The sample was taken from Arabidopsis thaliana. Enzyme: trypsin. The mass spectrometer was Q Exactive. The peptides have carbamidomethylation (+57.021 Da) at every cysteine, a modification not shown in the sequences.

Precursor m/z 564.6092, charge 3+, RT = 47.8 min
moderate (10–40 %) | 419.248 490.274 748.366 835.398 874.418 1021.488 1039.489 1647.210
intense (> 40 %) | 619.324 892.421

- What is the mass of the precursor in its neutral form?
  In daltons, 1690.806, from (m/z − 1.00728) × 3.

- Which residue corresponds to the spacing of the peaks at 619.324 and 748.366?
  Peak-to-peak difference 129.042; matches glutamate (E), residue mass 129.043.

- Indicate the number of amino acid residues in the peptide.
  Residue count: 15.

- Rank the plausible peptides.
    ALAAYYFGSEEAMIR [very high]

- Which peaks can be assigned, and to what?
  419.25 is y3 | 619.32 is y5 | 748.37 is y6 | 835.40 is y7 | 874.42 is y8-H2O | 892.42 is y8 | 1021.49 is y9-H2O | 1039.49 is y9

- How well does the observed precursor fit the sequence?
  The calculated m/z is 564.6081, so the error is +1.9 ppm.

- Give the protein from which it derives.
  Chaperone protein ClpC1, chloroplastic (CLPC1, Q9FI56), residues 657 to 671 (not unique: other genes encoding it, 4).

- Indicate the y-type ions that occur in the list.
  y3, y5, y6, y7, y8 and y9.

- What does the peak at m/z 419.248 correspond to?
  m/z 419.248 is y3: the last 3 residues (MIR), charge 1+.